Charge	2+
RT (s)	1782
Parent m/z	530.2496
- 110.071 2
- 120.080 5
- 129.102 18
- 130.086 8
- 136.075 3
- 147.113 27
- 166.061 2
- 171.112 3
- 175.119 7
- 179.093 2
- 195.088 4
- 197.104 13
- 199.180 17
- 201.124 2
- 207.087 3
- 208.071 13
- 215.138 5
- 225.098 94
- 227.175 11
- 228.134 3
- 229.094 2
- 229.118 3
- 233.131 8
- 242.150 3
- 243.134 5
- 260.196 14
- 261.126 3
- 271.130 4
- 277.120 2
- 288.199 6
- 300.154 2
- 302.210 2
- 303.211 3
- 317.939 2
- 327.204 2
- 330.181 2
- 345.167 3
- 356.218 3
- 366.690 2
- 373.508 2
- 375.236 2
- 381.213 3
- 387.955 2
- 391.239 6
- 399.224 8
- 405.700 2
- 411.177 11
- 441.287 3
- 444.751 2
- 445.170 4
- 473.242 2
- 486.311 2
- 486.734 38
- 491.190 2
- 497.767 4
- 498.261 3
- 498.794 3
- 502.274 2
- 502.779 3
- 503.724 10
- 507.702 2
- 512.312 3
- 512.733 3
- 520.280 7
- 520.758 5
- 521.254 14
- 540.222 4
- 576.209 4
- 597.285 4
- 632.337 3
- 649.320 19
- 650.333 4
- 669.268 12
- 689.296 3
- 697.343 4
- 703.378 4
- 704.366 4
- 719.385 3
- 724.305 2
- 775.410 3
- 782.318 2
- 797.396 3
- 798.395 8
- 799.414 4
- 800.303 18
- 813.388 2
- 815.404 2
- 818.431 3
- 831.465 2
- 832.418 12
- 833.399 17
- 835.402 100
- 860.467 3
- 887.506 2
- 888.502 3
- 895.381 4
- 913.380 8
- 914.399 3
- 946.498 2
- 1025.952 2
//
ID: SHWEEMLK (0.99)
PTMs: none
Share of listed intensity explained: 57%
Bonds covered: 7 of 7
Fragment ions:
110.071  H immonium
129.102  y1-H2O+
130.086  y1-NH3+
147.113  y1+
197.104  a2+
207.087  b2-H2O+
225.098  b2+
260.196  y2+
391.239  y3+
411.177  b3+
445.170  int WEE
486.734  y7++
502.274  y4-H2O+
520.280  y4+
540.222  b4+
576.209  int WEEM
649.320  y5+
669.268  b5+
800.303  b6+
835.402  y6+
895.381  b7-H2O+
913.380  b7+

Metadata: Experimental condition: run type: standard. The method of fragmentation was HCD. Material: synthetic peptides.